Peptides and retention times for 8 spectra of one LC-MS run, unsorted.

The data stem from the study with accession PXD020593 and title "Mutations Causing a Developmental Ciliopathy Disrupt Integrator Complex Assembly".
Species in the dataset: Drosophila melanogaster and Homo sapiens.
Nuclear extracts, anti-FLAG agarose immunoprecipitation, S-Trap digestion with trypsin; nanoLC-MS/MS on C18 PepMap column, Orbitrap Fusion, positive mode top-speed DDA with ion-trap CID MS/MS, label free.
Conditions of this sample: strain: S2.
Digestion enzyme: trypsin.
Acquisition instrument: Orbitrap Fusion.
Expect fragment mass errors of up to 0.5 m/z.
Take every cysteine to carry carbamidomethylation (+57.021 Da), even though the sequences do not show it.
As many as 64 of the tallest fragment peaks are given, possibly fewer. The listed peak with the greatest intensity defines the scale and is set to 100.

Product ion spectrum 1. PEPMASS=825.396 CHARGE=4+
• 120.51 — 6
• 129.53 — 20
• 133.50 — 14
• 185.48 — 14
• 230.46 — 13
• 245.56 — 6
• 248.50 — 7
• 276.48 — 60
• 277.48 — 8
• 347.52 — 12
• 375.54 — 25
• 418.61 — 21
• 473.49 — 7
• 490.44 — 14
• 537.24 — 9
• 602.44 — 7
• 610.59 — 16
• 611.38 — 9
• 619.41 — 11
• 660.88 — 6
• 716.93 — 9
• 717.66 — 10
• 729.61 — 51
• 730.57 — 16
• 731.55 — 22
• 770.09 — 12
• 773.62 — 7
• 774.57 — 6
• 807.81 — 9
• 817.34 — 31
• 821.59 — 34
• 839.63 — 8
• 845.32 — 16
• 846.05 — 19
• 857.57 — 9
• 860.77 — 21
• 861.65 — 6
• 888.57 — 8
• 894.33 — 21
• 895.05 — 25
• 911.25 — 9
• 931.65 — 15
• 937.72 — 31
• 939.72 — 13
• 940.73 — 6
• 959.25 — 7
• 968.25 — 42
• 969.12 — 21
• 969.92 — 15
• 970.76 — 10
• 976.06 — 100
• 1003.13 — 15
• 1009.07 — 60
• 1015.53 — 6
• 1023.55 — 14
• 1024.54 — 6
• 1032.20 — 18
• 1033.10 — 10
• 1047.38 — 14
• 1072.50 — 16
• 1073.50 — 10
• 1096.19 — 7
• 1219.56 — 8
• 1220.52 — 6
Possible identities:
- CDVDEFNLDKQGGTSSLNVFGSAKPVDTAAR [very high, 99%]
Explained peaks:
imm(F) 120.51
a1 133.50
a2 248.50
b2 276.48
a3 347.52
b3 375.54
y4 418.61
b4 490.44
y11^2+ 537.24
y7 729.61
y7 M+1 730.57
y15^2+ 773.62
y16^2+ 817.34
y17^2+ 860.77
y18^2+ 911.25
y19^2+ 939.72
y20-18^2+ 959.25
y20^2+ 968.25
y22^2+ 1096.19
RT (min): 25.1

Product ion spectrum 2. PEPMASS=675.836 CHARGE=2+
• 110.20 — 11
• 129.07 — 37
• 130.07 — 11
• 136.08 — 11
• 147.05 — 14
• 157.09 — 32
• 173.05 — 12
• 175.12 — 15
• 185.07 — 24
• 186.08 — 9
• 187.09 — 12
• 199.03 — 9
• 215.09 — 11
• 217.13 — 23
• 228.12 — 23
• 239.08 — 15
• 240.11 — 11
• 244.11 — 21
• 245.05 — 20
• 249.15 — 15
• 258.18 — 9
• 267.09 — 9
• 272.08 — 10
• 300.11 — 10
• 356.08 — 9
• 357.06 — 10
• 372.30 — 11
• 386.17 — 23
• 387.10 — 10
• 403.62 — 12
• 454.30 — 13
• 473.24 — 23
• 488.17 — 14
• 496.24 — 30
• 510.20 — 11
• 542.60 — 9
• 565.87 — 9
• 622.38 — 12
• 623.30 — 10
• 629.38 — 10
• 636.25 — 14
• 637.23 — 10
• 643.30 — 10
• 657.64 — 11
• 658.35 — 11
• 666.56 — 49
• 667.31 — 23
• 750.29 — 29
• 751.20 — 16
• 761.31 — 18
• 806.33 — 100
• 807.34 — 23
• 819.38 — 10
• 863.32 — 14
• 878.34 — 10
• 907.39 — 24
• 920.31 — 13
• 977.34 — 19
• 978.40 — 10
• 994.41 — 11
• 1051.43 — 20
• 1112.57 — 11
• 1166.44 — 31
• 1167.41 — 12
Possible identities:
- LADGSTPNVYTGR [very high, 99%]
Explained peaks:
imm(Y) 136.08
a2 157.09
y1 175.12
b2 185.07
y2-17 215.09
a3 272.08
b3 300.11
b4 357.06
y7^2+ 403.62
y8^2+ 454.30
y4 496.24
p-18^2+ 666.56
y7 806.33
y7 M+1 807.34
y8 907.39
y9 994.41
y10 1051.43
y11 1166.44
y11 M+1 1167.41
RT (min): 15.9

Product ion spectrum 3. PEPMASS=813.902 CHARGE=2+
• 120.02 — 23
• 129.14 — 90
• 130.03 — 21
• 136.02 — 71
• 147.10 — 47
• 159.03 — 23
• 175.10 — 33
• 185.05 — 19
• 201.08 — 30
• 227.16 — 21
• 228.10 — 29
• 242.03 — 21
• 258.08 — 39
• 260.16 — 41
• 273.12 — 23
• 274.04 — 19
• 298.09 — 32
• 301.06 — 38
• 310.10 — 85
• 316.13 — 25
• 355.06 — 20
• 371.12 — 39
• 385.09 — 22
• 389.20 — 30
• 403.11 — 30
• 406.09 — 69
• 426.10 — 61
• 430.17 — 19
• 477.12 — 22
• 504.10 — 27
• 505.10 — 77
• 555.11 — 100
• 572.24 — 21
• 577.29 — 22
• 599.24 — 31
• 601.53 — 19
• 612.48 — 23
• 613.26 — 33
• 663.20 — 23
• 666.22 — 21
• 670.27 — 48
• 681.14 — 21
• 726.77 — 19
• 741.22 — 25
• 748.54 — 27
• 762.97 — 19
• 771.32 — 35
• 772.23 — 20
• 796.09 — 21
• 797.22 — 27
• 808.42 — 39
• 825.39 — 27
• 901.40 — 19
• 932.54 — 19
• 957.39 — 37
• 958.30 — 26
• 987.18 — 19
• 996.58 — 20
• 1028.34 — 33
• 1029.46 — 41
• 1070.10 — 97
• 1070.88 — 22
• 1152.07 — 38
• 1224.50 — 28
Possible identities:
- MPSSPVAWTAPTPER [very high, 99%]
Explained peaks:
imm(W) 159.03
y1 175.10
a2 201.08
b3-18 298.09
b3 316.13
b4-18 385.09
b4 403.11
y5 or b6 599.24
y11^2+ 613.26
y6 or b7 670.27
y14^2+ 748.54
y7 771.32
y7 M+1 772.23
y8 957.39
y8 M+1 958.30
y9 or b10 1028.34
y11 1224.50
RT (min): 23.3

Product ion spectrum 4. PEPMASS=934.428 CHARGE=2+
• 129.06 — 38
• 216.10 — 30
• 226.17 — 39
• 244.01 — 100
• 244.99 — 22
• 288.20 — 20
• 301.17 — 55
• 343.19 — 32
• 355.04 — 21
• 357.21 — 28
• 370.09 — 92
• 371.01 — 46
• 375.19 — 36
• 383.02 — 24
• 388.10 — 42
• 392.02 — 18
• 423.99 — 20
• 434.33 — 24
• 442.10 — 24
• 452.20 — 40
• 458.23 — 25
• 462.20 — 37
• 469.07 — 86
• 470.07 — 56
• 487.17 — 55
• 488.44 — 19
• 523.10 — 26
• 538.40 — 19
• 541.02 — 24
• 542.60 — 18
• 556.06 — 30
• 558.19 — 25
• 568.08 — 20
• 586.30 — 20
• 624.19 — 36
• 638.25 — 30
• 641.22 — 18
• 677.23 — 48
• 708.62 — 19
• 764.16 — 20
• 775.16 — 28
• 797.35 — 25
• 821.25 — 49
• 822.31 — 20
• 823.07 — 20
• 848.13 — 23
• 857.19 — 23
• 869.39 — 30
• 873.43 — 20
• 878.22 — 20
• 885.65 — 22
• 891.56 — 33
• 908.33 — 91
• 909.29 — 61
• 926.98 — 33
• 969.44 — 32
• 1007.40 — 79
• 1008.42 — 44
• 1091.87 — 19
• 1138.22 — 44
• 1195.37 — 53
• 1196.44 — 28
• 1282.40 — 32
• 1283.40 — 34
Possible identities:
- NEGSVVSGMVSGSTNSGGNK [very high, 99%]
Explained peaks:
y1-18 129.06
a2 216.10
b2 244.01
b3 301.17
y4-18 357.21
b4-18 370.09
y4 375.19
b4 388.10
y5 462.20
b5-18 469.07
b5 487.17
a6 or y6-18 558.19
b6-18 568.08
b6 586.30
y7 677.23
y8 764.16
y9 821.25
y9 M+1 822.31
y10 908.33
y10 M+1 909.29
y11 1007.40
y11 M+1 1008.42
y13 1195.37
y13 M+1 1196.44
y14 1282.40
RT (min): 16.8

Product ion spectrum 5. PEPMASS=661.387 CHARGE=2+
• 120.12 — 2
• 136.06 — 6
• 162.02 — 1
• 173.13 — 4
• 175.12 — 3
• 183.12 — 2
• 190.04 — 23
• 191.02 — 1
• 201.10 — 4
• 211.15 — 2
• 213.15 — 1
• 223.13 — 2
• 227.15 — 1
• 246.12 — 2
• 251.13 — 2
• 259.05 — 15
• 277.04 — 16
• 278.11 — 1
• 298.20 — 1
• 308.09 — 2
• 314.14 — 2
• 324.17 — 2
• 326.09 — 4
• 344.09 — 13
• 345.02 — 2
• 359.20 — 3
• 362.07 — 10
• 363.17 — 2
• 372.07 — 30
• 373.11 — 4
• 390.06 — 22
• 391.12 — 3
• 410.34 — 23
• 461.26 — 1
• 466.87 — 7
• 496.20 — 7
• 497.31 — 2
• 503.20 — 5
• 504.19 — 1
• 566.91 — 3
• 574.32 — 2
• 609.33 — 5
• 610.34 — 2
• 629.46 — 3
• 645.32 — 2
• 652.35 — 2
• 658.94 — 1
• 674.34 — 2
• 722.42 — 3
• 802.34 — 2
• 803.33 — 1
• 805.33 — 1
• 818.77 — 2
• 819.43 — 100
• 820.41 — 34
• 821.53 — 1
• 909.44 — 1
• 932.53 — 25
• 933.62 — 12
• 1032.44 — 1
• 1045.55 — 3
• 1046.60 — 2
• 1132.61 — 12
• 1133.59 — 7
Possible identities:
- (ac)-M(ox)SIIPLLHLAR [very high, 99%]
Explained peaks:
y1 175.12
b1 190.04
y2 246.12
b2-18 259.05
b2 277.04
y3 359.20
a3 362.07
b3-18 372.07
b3 390.06
b3 M+1 391.12
y7^2+ 410.34
y8^2+ 466.87
y4 496.20
y4 M+1 497.31
b4 503.20
b4 M+1 504.19
y10^2+ 566.91
y5 609.33
y5 M+1 610.34
y6 722.42
y7 819.43
y7 M+1 820.41
y8 932.53
y8 M+1 933.62
y9 1045.55
y9 M+1 1046.60
y10 1132.61
y10 M+1 1133.59
RT (min): 33.0

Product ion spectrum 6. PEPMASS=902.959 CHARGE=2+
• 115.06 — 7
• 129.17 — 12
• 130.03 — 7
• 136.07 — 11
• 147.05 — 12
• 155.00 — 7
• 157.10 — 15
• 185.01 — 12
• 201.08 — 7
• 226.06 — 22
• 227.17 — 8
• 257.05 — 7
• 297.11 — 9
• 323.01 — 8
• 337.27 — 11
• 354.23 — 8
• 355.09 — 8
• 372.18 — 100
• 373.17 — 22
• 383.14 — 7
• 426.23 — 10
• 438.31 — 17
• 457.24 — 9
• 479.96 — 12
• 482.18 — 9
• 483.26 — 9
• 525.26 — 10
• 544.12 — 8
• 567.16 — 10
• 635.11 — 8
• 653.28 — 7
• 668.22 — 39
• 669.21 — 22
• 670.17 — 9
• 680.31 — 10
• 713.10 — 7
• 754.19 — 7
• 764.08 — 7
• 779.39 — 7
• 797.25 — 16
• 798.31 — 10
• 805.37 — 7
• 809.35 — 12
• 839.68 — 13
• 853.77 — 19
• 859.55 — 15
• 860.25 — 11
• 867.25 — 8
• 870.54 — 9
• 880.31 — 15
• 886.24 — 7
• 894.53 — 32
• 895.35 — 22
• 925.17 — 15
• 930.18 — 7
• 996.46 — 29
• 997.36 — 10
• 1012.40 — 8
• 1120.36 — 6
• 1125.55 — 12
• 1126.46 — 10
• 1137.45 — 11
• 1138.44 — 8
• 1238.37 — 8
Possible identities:
- SPGPVELEAQEPAQPQK [very high, 99%]
Explained peaks:
y1 147.05
a2 157.10
b2 185.01
y2-18 257.05
y3-18 354.23
y3-17 355.09
y3 372.18
y3 M+1 373.17
b5 438.31
y4-18 482.18
y4-17 483.26
b6 567.16
y6 668.22
y6 M+1 669.21
b7 680.31
y7-18 779.39
y7 797.25
y7 M+1 798.31
b8 809.35
y16^2+ 859.55
b9 880.31
y8 925.17
y9 996.46
y9 M+1 997.36
b11-17 1120.36
y10 1125.55
y10 M+1 1126.46
b11 1137.45
b11 M+1 1138.44
y11 1238.37
RT (min): 18.3

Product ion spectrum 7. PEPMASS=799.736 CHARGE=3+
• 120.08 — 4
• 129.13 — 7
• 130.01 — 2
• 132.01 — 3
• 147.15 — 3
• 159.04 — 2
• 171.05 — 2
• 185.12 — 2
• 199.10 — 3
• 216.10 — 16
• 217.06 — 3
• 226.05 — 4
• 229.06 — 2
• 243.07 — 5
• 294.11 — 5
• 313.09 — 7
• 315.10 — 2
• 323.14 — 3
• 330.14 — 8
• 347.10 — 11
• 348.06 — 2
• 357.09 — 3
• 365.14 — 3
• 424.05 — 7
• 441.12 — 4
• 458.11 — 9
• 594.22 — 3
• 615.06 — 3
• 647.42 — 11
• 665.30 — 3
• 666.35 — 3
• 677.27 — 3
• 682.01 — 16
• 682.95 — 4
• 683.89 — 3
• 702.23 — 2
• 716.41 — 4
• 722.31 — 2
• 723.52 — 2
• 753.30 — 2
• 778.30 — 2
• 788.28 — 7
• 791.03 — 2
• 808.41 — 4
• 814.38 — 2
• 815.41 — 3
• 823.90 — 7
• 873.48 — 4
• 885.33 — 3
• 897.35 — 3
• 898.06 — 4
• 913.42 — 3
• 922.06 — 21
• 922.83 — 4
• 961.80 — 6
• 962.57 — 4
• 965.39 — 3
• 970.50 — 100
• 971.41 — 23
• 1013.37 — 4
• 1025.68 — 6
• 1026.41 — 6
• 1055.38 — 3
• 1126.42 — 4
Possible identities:
- TNNQPPLQQLHLQYNNEAFK [very high, 99%]
Explained peaks:
imm(F) 120.08
y1 147.15
b2 216.10
y2 294.11
b3-17 313.09
b3 330.14
y3-18 347.10
y3 365.14
b4-17 441.12
b4 458.11
y16^3+ 647.42
y6 722.31
y14^2+ 873.48
y7 885.33
y15^2+ 922.06
y16^2+ 970.50
y8 1013.37
y9 1126.42
RT (min): 23.0

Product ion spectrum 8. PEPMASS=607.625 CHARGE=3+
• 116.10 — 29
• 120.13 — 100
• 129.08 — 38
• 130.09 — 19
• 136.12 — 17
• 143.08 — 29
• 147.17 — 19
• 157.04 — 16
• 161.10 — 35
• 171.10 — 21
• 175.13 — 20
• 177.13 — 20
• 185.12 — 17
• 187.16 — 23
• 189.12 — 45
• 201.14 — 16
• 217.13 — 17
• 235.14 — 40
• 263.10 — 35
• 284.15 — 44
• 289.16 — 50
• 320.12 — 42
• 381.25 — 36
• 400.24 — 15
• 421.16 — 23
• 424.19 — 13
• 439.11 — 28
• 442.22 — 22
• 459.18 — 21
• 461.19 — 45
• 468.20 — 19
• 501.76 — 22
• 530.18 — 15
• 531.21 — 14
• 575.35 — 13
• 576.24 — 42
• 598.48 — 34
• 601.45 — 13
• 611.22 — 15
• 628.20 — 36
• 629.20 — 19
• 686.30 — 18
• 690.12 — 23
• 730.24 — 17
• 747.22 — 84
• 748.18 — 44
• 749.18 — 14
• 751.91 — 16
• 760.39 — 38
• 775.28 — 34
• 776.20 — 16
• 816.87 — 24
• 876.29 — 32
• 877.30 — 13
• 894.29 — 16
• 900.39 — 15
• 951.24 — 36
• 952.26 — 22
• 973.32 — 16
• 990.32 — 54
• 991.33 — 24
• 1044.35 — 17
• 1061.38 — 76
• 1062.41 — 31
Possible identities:
- STIGSSNIANTFCSPHK [very high, 99%]
Explained peaks:
imm(F) 120.13
y1-18 129.08
y1 147.17
a2 161.10
b2 189.12
y2 284.15
y3 381.25
y12^3+ 459.18
y4 468.20
y5-17 611.22
y5 628.20
y14^2+ or b8 760.39
y6 775.28
y6 M+1 776.20
y15^2+ 816.87
y7 876.29
y7 M+1 877.30
y8-17 973.32
y8 990.32
y8 M+1 991.33
y9-17 1044.35
y9 1061.38
y9 M+1 1062.41
RT (min): 17.7